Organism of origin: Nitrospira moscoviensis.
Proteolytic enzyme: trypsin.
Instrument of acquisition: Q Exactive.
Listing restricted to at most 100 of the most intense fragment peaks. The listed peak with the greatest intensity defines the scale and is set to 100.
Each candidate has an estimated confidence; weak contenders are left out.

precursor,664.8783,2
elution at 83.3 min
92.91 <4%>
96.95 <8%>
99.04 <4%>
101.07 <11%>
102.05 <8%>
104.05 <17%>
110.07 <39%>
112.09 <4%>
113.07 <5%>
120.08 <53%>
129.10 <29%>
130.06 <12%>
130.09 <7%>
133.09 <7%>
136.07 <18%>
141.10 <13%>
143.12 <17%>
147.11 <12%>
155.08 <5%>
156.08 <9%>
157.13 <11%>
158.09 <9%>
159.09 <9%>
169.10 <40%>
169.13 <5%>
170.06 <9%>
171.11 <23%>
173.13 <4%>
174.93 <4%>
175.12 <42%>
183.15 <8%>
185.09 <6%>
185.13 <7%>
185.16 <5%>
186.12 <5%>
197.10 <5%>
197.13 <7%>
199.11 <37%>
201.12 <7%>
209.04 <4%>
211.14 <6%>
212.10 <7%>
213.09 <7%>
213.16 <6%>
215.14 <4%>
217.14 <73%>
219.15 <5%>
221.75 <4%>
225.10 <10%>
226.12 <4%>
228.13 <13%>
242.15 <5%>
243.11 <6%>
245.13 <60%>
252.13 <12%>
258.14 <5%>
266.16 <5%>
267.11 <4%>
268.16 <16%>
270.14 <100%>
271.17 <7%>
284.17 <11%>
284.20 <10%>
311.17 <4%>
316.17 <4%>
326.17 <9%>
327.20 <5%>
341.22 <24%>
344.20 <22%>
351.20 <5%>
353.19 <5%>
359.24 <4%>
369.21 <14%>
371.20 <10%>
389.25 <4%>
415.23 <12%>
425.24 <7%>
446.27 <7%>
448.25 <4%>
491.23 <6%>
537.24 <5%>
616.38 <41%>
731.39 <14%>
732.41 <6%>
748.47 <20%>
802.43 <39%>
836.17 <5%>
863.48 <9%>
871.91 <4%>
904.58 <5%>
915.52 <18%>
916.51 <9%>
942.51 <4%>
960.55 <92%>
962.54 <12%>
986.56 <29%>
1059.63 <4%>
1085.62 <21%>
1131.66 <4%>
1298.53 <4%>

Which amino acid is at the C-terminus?
It is arginine (R).

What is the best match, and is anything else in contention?
  TPAVPDLVFTLR, probability 0.99

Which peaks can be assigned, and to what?
270.14: b3; 960.55: y8; 120.08: imm(F); 175.12: y1; 199.11: b2; 341.22: a4; 171.11: a2; 748.47: y6; 268.16: internal PAV; 369.21: b4; 252.13: b3-H2O; 326.17: internal PDL; 863.48: y7; 158.09: y1-NH3; 271.17: y2-NH3; 425.24: internal VPDL; 351.20: b4-H2O; 242.15: a3; 389.25: y3; 112.09: imm(R-NH3); 1059.63: y9; 448.25: b5-H2O